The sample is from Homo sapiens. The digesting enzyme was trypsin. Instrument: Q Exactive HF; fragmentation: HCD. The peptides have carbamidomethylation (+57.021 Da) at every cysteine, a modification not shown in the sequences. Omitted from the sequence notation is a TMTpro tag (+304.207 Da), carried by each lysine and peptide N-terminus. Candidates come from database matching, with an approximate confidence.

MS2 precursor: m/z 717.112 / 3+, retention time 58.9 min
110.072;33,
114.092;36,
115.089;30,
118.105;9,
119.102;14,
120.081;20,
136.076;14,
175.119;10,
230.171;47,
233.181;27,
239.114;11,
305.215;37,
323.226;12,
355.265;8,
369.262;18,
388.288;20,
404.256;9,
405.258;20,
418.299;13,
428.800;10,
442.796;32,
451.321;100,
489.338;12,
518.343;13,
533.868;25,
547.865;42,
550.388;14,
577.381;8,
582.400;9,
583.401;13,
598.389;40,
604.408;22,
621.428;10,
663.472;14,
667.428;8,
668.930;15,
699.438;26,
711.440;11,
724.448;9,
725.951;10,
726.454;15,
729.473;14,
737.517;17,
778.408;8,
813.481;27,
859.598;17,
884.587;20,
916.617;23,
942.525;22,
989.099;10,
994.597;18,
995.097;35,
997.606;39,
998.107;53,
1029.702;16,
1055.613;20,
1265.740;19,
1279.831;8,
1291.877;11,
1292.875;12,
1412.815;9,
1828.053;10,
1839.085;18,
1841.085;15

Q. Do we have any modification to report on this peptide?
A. None.

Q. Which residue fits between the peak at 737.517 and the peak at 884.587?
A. The gap comes to 147.070. The residue that fits is phenylalanine (F), residue mass 147.068.

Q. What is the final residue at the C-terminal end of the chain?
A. That is lysine (K).

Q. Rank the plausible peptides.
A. KFPLLENTFK (prob. 99%)

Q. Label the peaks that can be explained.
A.
immonium F 120.081
intact tag 305.215
b1++ 369.262
b2++ 442.796
y1+ 451.321
b4++ 547.865
y2+ 598.389
b5++ 604.408
b6++ 668.930
y3+ 699.438
precursor-NH3+++ 711.440
b7++ 725.951
b7++ isotope 726.454
b1+ 737.517
y4+ 813.481
b2+ 884.587
y5+ 942.525
y6+ 1055.613
y8+ 1265.740
y9+ 1412.815

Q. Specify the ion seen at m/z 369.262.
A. The peak at m/z 369.262 comes from b1++, that is, the first residue (K), charge 2+.